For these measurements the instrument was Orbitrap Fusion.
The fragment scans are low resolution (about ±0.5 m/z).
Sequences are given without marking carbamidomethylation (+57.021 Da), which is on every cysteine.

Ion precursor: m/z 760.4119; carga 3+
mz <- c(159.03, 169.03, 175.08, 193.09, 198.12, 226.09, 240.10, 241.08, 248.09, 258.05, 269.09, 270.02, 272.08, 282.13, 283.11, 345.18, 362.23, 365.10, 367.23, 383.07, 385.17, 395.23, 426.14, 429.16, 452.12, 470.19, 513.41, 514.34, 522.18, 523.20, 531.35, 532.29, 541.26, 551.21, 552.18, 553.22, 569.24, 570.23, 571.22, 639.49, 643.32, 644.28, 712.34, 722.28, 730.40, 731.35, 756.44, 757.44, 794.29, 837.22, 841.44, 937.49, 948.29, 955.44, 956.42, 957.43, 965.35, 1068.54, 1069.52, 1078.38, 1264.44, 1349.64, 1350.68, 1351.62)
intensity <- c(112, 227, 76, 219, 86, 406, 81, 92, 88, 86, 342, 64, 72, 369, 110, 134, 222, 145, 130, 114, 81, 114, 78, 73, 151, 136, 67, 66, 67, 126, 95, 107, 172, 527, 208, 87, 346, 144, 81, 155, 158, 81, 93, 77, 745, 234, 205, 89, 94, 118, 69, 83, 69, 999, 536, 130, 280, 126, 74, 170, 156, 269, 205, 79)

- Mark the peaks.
  193.09 is y3++ | 241.08 is a2 | 269.09 is b2 | 365.10 is b3-H2O | 367.23 is y3-H2O or b10+++ | 383.07 is b3 | 385.17 is y3 | 452.12 is b4-H2O | 470.19 is b4 | 532.29 is y4 | 551.21 is b5-H2O | 569.24 is b5 | 570.23 is b5 M+1 | 712.34 is y6-H2O | 730.40 is y6 | 731.35 is y6 M+1 | 794.29 is b7 | 841.44 is y7-NH3 | 937.49 is y8-H2O | 948.29 is b17++ | 955.44 is y8 | 956.42 is y8 M+1 | 1068.54 is y9 | 1069.52 is y9 M+1 | 1349.64 is y12 | 1350.68 is y12 M+1

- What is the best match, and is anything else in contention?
  HMNSVPQK(+8.01)PALIPQPTFTEK(+8.01) (99%)

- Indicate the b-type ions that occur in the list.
  b2, b3, b4, b5, b7 and b17.

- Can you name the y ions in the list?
  y3, y4, y6, y8, y9 and y12.

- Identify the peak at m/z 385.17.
  The peak at m/z 385.17 belongs to y3, i.e. the last 3 residues (TEK), charge 1+.

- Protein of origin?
  Nuclear pore complex protein Nup107 (NUP107, P57740), residues 766 to 785.